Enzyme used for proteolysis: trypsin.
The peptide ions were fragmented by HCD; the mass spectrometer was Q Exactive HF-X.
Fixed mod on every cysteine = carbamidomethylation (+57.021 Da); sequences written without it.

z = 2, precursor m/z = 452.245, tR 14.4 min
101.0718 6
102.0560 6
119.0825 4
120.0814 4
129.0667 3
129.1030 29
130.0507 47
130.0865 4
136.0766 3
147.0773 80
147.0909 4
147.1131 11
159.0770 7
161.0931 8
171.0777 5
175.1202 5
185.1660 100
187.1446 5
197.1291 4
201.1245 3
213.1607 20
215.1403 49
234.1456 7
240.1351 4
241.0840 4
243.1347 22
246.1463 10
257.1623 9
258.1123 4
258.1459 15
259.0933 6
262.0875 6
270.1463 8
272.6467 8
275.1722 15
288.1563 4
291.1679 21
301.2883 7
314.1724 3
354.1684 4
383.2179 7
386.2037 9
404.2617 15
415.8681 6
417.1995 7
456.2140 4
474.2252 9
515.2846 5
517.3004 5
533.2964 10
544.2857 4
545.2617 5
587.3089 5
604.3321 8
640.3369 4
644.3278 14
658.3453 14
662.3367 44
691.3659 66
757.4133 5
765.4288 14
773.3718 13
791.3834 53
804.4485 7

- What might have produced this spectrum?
  TDKELAVQ
Confidence: 0.95
Could also be: none in contention

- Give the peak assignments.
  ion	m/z
Imm-Q	101.0718
Imm-E	102.0560
y1-H2O	129.0667
y1-NH3	130.0507
y1	147.0773
y2	246.1463
b4-H2O	456.2140
b4	474.2252
b5	587.3089
b6-H2O	640.3369
b6	658.3453
b7	757.4133